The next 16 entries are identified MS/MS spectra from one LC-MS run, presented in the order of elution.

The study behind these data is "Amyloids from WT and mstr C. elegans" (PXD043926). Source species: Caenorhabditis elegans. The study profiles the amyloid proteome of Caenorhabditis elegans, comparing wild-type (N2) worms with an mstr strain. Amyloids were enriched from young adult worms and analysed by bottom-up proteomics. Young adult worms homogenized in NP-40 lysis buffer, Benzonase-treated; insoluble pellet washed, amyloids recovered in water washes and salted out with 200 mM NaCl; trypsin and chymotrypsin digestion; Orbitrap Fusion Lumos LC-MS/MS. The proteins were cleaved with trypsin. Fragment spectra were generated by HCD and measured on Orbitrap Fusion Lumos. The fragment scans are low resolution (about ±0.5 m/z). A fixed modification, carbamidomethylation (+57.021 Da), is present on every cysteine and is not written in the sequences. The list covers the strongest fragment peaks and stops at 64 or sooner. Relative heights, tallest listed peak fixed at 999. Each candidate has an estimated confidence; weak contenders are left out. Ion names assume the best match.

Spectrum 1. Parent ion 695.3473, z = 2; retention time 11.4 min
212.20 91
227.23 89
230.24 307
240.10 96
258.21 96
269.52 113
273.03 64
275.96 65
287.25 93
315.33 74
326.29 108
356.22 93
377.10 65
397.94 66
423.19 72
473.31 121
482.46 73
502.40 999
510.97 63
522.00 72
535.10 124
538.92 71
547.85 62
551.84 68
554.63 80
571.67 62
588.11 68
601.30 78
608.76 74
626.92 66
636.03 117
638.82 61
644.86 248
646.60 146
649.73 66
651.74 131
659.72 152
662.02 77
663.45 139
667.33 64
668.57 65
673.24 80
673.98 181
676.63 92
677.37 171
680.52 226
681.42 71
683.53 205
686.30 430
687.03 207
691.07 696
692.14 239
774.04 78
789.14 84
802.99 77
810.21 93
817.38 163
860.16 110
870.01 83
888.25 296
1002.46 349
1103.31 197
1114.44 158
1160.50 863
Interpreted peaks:
275.96	y2 +EK
601.30	y5 +VPE
817.38	y7 +SE
473.31	y9 2+ +GA
1002.46	y10 +G
1103.31	y11 +T
1160.50	y12 +G
644.86	y13 2+ +K
230.24	b2 +TK
287.25	b3 +G
1114.44	b12
258.21	y2-H2O
212.20	b2-H2O
502.40	y4 or b6
888.25	y8 or b10
686.30	precursor-H2O 2+
Likeliest peptide: TKGTGGASEVPEEK, very strong
Mods: none
Chemical formula: C57H96N16O24
Backbone bonds with an ion: 8 of 13

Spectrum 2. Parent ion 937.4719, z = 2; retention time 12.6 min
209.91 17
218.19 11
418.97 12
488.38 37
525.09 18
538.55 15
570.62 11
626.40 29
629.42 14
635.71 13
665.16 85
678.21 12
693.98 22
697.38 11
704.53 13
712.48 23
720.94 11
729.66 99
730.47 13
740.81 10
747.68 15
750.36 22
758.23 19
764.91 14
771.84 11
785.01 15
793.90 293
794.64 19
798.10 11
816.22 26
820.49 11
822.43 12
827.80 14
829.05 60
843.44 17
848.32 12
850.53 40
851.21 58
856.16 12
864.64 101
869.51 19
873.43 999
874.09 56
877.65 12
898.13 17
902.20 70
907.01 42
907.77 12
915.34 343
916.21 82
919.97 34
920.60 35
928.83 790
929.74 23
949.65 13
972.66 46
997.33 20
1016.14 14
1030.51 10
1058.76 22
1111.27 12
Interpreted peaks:
488.38	y5
972.66	y9
665.16	y12 2+ +ARE
793.90	y14 2+ +EE
1058.76	b9
693.98	b12 2+ +QTV
829.05	b15 2+ +AAQ
864.64	b16 2+ +A
729.66	y13 2+ or b13 2+
928.83	precursor-H2O 2+
Likeliest peptide: TADEEARERQTVAAQAK, very strong
Mods: none
Chemical formula: C75H128N26O30
Backbone bonds with an ion: 7 of 16

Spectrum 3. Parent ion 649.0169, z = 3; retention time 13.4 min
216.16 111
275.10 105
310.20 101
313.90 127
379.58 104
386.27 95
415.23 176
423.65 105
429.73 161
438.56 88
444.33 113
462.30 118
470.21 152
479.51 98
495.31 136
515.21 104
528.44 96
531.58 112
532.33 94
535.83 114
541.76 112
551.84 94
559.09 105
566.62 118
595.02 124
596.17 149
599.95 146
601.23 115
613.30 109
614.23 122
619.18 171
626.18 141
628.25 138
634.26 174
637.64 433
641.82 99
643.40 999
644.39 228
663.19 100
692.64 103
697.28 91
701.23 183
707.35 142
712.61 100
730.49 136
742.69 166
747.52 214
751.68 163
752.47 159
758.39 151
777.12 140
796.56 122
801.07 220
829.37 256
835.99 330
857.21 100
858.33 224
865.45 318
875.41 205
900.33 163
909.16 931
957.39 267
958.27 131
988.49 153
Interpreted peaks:
275.10	y2 +QK
619.18	y5 +SKE
875.41	y7 +QQ
988.49	y8 +L
801.07	y14 2+
865.45	y15 2+ +E
909.16	y16 2+ +S
216.16	b2 +KS
758.39	b7
829.37	b8 +A
415.23	b8 2+
957.39	b9 +Q
535.83	b10 2+ +L
599.95	b11 2+ +Q
707.35	b13 2+ +QS
835.99	b15 2+ +KE
515.21	y4-NH3
601.23	y5-H2O
958.27	b9 isotope
Likeliest peptide: KSEVTVNAQLQQSKEQK, very strong
Mods: none
Chemical formula: C81H141N25O30
Backbone bonds with an ion: 11 of 16

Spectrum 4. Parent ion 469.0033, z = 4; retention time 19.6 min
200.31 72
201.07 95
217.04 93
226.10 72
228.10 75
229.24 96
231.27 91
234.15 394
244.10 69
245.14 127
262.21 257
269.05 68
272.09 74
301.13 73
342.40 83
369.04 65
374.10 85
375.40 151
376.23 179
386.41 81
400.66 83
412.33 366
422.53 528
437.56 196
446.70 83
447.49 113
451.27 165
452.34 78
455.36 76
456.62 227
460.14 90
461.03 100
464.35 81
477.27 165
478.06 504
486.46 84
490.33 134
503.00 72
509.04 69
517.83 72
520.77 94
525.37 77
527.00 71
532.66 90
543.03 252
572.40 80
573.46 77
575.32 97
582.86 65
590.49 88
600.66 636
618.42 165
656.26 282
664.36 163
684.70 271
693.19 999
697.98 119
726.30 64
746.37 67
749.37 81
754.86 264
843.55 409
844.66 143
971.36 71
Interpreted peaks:
375.40	y3 +VTR
490.33	y4 +D
618.42	y5 +K
746.37	y6 +K
843.55	y7 +P
422.53	y7 2+
486.46	y8 2+ +Q
543.03	y9 2+ +I
600.66	y10 2+ +D
664.36	y11 2+ +Q
693.19	y12 2+ +G
262.21	b2 +NF
376.23	b3 +N
244.10	b2-H2O
234.15	a2
245.14	b2-NH3 or b4 2+
844.66	y7 isotope
Likeliest peptide: NFNIGQDIQPKKDVTR, very strong
Mods: none
Chemical formula: C81H133N25O26
Backbone bonds with an ion: 12 of 15

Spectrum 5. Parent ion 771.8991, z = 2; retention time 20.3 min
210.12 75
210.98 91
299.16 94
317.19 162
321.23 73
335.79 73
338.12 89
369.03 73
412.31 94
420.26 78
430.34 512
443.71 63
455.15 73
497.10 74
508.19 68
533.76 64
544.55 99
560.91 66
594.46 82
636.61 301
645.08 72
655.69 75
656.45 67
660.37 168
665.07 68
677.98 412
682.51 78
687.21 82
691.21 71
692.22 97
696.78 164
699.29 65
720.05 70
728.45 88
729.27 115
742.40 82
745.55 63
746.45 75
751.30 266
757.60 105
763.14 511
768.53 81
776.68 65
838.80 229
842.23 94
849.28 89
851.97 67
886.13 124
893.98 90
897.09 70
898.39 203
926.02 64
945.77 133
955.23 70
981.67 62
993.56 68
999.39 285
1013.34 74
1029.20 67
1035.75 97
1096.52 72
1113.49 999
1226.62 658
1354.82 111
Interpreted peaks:
338.12	y2 +YR
508.19	y4 +VA
636.61	y5 +Q
751.30	y6 +D
898.39	y7 +F
999.39	y8 +T
1113.49	y9 +N
1226.62	y10 +I
1354.82	y11 +K
677.98	y11 2+
728.45	y12 2+ +T
317.19	b3 +STK
430.34	b4 +I
544.55	b5 +N
1035.75	b9
321.23	y2-NH3
981.67	y8-H2O
1096.52	y9-NH3
299.16	b3-H2O
412.31	b4-H2O
763.14	precursor-H2O 2+
Likeliest peptide: STKINTFDQVAYR, very strong
Mods: none
Chemical formula: C68H107N19O22
Backbone bonds with an ion: 10 of 12

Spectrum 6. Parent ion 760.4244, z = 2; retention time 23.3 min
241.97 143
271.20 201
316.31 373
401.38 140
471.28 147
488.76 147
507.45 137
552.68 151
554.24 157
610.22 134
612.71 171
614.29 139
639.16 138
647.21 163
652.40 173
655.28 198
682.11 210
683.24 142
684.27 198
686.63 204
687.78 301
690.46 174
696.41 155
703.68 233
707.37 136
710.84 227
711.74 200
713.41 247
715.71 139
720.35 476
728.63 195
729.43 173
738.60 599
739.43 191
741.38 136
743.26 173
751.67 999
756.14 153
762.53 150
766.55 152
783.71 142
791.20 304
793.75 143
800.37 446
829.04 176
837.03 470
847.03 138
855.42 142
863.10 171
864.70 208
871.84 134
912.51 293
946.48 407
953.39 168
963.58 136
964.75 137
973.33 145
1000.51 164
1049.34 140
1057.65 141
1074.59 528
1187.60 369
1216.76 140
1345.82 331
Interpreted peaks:
720.35	y6
963.58	y8 +SR
316.31	b3 +IAM
800.37	b7
1345.82	b12
751.67	precursor-H2O 2+
Likeliest peptide: IAMIQSRPVTFTR, strong
Mods: none
Chemical formula: C67H114N20O18S
Backbone bonds with an ion: 4 of 12

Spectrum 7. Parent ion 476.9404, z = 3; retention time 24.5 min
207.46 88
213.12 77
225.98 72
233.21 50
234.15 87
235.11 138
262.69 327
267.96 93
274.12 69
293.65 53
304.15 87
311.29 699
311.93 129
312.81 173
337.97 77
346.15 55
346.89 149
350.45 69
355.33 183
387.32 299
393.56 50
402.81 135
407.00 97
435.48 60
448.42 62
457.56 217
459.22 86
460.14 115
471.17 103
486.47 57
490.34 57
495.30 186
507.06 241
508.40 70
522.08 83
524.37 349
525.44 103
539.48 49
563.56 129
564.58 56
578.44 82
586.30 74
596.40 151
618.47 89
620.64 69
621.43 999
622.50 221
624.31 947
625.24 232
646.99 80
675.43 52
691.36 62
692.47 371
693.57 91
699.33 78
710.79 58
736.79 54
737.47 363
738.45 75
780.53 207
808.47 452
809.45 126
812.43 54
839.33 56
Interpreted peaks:
387.32	y3 +LVR
524.37	y4 +H
262.69	y4 2+
621.43	y5 +P
311.29	y5 2+
692.47	y6 +A
346.89	y6 2+
495.30	b4
624.31	b5 +E
312.81	b5 2+
737.47	b6 +I
808.47	b7 +A
522.08	b9 2+ +PH
578.44	b10 2+ +L
675.43	y6-NH3
596.40	a5
471.17	precursor-H2O 3+
525.44	y4 isotope
622.50	y5 isotope
625.24	b5 isotope
693.57	y6 isotope
738.45	b6 isotope
809.45	b7 isotope
Likeliest peptide: (pyro)-QRLNEIAPHLVR, very strong
Mods: cyclisation to pyroglutamate on the N-terminus
Chemical formula: C63H105N21O17
Backbone bonds with an ion: 7 of 11

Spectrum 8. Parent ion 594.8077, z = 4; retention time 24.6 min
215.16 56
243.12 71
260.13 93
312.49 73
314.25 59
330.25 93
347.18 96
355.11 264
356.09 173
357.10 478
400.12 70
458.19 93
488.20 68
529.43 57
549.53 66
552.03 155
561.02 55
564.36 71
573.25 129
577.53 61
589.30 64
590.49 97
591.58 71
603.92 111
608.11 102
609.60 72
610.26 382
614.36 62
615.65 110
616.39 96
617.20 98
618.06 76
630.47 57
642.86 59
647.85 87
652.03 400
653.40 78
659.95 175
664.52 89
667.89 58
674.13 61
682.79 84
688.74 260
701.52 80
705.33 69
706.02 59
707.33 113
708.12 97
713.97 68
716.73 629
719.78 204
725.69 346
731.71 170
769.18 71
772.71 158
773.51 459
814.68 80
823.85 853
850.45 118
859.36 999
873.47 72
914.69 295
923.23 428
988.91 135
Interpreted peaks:
488.20	y4
617.20	y5 +E
873.47	y7 +QK
552.03	y9 2+ +TK
616.39	y10 2+ +E
652.03	y11 2+ +A
716.73	y12 2+ +E
823.85	y14 2+ +TL
859.36	y15 2+ +A
923.23	y16 2+ +Q
988.91	y17 2+ +M
731.71	y19 3+ +ES
314.25	b3 +ALE
564.36	b11-H2O 2+
573.25	b11 2+ or y15 3+
688.74	b13 2+ or y18 3+
590.49	precursor-H2O 4+
Likeliest peptide: ALESMQATLEAETKQKEEALR, very strong
Mods: none
Chemical formula: C99H170N28O37S
Backbone bonds with an ion: 13 of 20

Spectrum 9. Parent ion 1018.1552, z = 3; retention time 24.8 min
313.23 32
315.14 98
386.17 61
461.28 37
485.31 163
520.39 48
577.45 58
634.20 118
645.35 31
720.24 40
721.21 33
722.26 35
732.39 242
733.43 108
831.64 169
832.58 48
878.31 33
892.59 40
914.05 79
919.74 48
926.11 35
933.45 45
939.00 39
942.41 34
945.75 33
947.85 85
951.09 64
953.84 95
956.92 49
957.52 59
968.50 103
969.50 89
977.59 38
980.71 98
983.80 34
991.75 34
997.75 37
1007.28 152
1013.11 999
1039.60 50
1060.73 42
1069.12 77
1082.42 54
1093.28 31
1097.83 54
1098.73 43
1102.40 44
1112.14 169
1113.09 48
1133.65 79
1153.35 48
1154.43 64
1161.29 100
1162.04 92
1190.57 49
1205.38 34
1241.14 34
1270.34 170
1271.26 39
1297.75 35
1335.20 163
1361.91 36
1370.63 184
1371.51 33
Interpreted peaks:
461.28	y4
645.35	y6 +AL
732.39	y7 +S
831.64	y8 +V
968.50	y9 +H
1039.60	y10 +A
520.39	y10 2+
577.45	y11 2+ +N
315.14	b3 +NAE
386.17	b4 +A
1007.28	b17 2+
1161.29	b20 2+ +AHV
733.43	y7 isotope
832.58	y8 isotope
Likeliest peptide: NAEAECIELREQNNDLNAHVSALTGQR, strong
Mods: only the fixed ones
Chemical formula: C123H202N42O47S
Backbone bonds with an ion: 9 of 26

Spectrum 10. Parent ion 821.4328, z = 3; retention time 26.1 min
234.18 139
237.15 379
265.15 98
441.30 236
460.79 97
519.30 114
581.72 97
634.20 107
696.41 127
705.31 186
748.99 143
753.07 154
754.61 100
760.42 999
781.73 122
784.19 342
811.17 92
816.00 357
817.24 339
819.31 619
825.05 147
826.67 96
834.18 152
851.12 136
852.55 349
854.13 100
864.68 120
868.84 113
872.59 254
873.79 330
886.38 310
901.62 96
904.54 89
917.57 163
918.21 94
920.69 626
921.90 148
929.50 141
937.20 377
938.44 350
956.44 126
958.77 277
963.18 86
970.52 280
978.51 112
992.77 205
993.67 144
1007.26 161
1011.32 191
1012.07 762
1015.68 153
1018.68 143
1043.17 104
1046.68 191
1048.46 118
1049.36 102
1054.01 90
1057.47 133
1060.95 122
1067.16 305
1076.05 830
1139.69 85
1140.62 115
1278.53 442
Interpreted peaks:
519.30	y4
634.20	y5 +D
705.31	y6 +A
920.69	y8 +SK
460.79	y8 2+
1048.46	y9 +Q
581.72	y10 2+ +L
696.41	y12 2+ +TE
753.07	y13 2+ +L
873.79	y15 2+ +LQ
1139.69	y19 2+
760.42	y19 3+
784.19	y20 3+ +A
441.30	b4
958.77	b8
Likeliest peptide: LAKQFELQLTELQSKADEQSR, very strong
Mods: none
Chemical formula: C106H176N30O37
Backbone bonds with an ion: 12 of 20

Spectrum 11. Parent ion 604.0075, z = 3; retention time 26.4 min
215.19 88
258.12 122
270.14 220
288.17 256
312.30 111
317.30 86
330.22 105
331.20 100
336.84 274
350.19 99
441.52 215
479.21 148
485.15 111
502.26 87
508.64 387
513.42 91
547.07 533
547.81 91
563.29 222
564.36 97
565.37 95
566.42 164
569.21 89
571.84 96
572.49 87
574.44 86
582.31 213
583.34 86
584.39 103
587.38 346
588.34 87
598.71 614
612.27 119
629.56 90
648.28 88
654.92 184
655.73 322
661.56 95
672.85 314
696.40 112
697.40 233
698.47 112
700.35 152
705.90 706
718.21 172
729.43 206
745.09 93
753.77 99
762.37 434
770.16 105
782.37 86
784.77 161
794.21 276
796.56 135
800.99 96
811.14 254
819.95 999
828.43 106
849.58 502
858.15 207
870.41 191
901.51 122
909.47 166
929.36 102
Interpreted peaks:
317.30	y3 +LGK
582.31	y5 +QH
697.40	y6 +D
796.56	y7 +V
909.47	y8 +L
654.92	y12 2+
705.90	y13 2+ +T
762.37	y14 2+ +L
508.64	y14 3+
819.95	y15 2+ +D
547.07	y15 3+
288.17	b3 +ATD
502.26	b5 +LT
901.51	b9
270.14	b3-H2O
583.34	y5 isotope
698.47	y6 isotope
Likeliest peptide: ATDLTLASKLVDQHLGK, very strong
Mods: none
Chemical formula: C79H136N22O26
Backbone bonds with an ion: 9 of 16

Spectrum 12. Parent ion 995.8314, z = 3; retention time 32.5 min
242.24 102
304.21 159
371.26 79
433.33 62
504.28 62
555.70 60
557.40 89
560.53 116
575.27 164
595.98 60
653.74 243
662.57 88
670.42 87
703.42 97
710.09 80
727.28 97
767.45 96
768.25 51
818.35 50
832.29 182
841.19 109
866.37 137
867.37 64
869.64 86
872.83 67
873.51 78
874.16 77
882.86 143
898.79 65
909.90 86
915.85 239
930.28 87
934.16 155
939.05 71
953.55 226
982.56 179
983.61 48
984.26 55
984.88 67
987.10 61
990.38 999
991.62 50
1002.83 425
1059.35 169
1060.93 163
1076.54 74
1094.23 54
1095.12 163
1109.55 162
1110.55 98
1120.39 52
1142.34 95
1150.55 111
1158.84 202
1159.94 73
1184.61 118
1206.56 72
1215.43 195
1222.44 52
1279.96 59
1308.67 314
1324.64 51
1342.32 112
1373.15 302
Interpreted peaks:
304.21	y2 +ER
433.33	y3 +E
504.28	y4 +A
575.27	y5 +A
703.42	y6 +K
866.37	y7 +Y
1109.55	y9 +NE
662.57	y11 2+ +TL
841.19	y14 2+ +LDE
934.16	y16 2+ +AD
1002.83	y17 2+ +H
1059.35	y18 2+ +I
1158.84	y20 2+ +QA
1215.43	y21 2+ +I
1373.15	y24 2+ +EGE
242.24	b2 +KL
371.26	b3 +E
670.42	b6 +GEI
982.56	b9 +QAI
560.53	b10 2+ +H
595.98	b11 2+ +A
710.09	b13 2+ +DL
767.45	b14 2+ +D
882.86	b16 2+ +ET
939.05	b17 2+ +L
1060.93	b19 2+ +NE
1142.34	b20 2+ +Y
873.51	b16-H2O 2+
987.10	b18-H2O 2+
867.37	y7 isotope
983.61	b9 isotope
1110.55	y9 isotope
Likeliest peptide: KLEGEIQAIHADLDETLNEYKAAEER, very strong
Mods: none
Chemical formula: C128H205N35O47
Backbone bonds with an ion: 20 of 25

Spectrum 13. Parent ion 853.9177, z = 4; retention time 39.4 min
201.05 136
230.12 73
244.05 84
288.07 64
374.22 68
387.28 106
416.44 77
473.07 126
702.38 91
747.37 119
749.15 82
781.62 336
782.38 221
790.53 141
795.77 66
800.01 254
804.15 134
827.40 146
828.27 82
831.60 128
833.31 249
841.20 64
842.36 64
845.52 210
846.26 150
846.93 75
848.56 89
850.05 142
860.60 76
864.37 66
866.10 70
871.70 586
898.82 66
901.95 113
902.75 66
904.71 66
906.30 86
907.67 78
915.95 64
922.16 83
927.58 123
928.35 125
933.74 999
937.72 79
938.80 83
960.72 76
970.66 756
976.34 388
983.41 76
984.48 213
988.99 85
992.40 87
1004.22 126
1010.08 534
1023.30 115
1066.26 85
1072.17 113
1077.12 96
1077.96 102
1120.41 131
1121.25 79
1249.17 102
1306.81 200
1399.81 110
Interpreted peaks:
374.22	y3 +KAR
702.38	y6 +AEK
831.60	y7 +E
416.44	y7 2+
473.07	y8 2+ +I
781.62	y13 2+
845.52	y14 2+ +K
901.95	y15 2+ +L
983.41	y16 2+ +Y
1120.41	y18 2+ +SW
747.37	y18 3+
201.05	b2 +AE
387.28	b3 +W
Likeliest peptide: AEWTQWDQESWYLKPYLDEIEAEKKAR, strong
Mods: none
Chemical formula: C157H226N38O48
Backbone bonds with an ion: 11 of 26

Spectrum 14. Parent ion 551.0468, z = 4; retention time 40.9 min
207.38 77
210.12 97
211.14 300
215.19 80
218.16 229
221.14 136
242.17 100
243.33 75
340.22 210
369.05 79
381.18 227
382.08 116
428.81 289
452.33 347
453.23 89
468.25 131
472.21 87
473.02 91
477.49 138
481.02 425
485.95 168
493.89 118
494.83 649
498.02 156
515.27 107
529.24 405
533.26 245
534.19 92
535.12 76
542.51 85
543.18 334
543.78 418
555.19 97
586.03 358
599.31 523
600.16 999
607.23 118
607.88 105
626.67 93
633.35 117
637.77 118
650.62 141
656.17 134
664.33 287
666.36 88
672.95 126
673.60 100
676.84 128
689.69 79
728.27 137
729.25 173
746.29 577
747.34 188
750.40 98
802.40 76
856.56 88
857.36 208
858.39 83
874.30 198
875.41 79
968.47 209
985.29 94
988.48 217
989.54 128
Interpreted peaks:
218.16	y2 +AK
381.18	y3 +Y
452.33	y4 +A
599.31	y5 +F
746.29	y6 +F
874.30	y7 +Q
607.23	y10 2+ +PLE
242.17	b2 +KL
988.48	b9
494.83	b9 2+
543.78	b10 2+ +P
600.16	b11 2+ +L
802.40	b14 2+ +EQF
485.95	b9-H2O 2+ or b13 3+
664.33	b12 2+ or y11 2+
857.36	y7-NH3 or b8-H2O
453.23	y4 isotope
747.34	y6 isotope
989.54	b9 isotope
Likeliest peptide: KLADKDGFIPLEQFFAYAK, very strong
Mods: none
Chemical formula: C106H157N23O28
Backbone bonds with an ion: 10 of 18

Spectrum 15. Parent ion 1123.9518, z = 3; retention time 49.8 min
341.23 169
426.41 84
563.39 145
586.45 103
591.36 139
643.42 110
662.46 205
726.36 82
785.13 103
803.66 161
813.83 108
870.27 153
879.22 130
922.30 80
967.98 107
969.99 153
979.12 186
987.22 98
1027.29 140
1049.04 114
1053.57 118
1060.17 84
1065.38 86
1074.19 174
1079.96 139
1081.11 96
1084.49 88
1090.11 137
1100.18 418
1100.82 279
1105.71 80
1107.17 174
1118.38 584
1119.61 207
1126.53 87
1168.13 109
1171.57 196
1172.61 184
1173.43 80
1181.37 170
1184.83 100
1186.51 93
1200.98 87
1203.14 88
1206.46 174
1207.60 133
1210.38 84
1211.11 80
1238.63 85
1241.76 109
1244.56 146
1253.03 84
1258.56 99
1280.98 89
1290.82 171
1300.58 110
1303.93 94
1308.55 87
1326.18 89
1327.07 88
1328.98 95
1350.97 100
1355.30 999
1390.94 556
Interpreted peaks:
1171.57	y11
1300.58	y12 +E
1206.46	y22 2+
341.23	b3 +LIN
591.36	b5 +LH
662.46	b6 +A
879.22	b16 2+
979.12	b18 2+ +IS
785.13	b14 2+ or b22 3+
1100.18	y20 2+ or b20 2+
1118.38	precursor-H2O 3+
1172.61	y11 isotope
Likeliest peptide: LINLHAPAEVLRQITSISIEPGVDIEVTRAD, strong
Mods: none
Chemical formula: C148H249N41O48
Backbone bonds with an ion: 8 of 30

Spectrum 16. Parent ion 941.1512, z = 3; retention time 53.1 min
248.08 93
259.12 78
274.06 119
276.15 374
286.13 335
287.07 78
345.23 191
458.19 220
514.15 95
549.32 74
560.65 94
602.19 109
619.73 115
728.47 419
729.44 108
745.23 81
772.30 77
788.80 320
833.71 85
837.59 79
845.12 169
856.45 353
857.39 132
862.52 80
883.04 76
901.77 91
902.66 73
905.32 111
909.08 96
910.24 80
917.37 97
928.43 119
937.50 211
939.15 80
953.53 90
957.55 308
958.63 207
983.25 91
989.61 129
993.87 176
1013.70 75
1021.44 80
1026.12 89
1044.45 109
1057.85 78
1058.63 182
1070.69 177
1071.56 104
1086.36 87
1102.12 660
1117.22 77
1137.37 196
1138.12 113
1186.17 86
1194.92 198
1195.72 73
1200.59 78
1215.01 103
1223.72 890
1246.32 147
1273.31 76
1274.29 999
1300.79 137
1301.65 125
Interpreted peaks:
274.06	y2 +VR
345.23	y3 +A
458.19	y4 +I
728.47	y7 +GNV
856.45	y8 +Q
957.55	y9 +T
1070.69	y10 +L
1300.79	y12 +TE
788.80	y14 2+ +KF
845.12	y15 2+ +L
901.77	y16 2+ +L
937.50	y17 2+ +A
993.87	y18 2+ +I
1102.12	y20 2+ +SE
1137.37	y21 2+ +A
1194.92	y22 2+ +D
276.15	b2 +DC
549.32	b5 +TGD
602.19	b6-H2O
248.08	a2
729.44	y7 isotope
857.39	y8 isotope
958.63	y9 isotope
1071.56	y10 isotope
1301.65	y12 isotope
Likeliest peptide: DCTGDASEIALLKFTELTQGNVIAVR, very strong
Mods: only the fixed ones
Chemical formula: C121H201N33O42S
Backbone bonds with an ion: 17 of 25